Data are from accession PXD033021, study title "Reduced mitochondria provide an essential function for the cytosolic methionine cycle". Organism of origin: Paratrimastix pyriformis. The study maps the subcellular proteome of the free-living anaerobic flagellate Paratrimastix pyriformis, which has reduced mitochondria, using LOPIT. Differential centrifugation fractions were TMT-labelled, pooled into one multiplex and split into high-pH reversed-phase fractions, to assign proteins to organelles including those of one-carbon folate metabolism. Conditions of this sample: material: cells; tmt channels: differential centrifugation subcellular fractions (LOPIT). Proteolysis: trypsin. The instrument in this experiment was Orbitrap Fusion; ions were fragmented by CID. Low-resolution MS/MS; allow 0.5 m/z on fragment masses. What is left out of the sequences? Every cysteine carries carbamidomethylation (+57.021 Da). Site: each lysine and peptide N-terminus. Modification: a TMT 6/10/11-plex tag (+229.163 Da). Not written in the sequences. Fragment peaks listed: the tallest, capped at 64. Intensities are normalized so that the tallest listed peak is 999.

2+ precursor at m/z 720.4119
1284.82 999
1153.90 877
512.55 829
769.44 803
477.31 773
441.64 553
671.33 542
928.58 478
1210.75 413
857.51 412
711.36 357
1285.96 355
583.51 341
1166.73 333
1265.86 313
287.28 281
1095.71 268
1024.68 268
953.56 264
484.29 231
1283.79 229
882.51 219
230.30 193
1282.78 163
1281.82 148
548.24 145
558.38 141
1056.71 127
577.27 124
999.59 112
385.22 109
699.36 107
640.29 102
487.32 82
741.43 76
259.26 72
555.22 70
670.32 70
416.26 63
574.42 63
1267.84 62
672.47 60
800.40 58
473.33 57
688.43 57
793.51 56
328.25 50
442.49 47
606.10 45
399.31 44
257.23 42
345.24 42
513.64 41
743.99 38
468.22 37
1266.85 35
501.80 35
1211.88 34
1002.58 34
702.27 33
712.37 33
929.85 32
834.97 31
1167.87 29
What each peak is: 345.24: y3 | 416.26: y4 | 487.32: y5 | 558.38: y6 | 671.33: y7 | 800.40: y8 | 857.51: y9 | 928.58: y10 | 999.59: y11 | 1056.71: y12 | 1153.90: y13 | 577.27: y13^2 | 287.28: b1 | 441.64: b3 | 512.55: b4 | 583.51: b5 | 640.29: b6 | 769.44: b7 | 882.51: b8 | 953.56: b9 | 1024.68: b10 | 1095.71: b11 | 1166.73: b12 | 1265.86: b13 | 257.23: y2-17 | 328.25: y3-17 | 399.31: y4-17 | 259.26: a1 | 484.29: a4 | 741.43: a7 | 711.36: precursor-18^2 | 442.49: b3 iso1 | 513.64: b4 iso1 | 672.47: y7 iso1 | 1167.87: b12 iso1 | 1266.85: b13 iso1
Assignment: GPGAAGELAAAAVR [0.99]
Formula: C59[13C]4H107N18[15N]O19
Calculated monoisotopic mass: 1438.8095 Da
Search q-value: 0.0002
Source protein: Linear gramicidin synthase subunit C (PAPYR_2616, A0ABQ8UQN4)
Species: Paratrimastix pyriformis
Precursor neutral mass: 1438.809 Da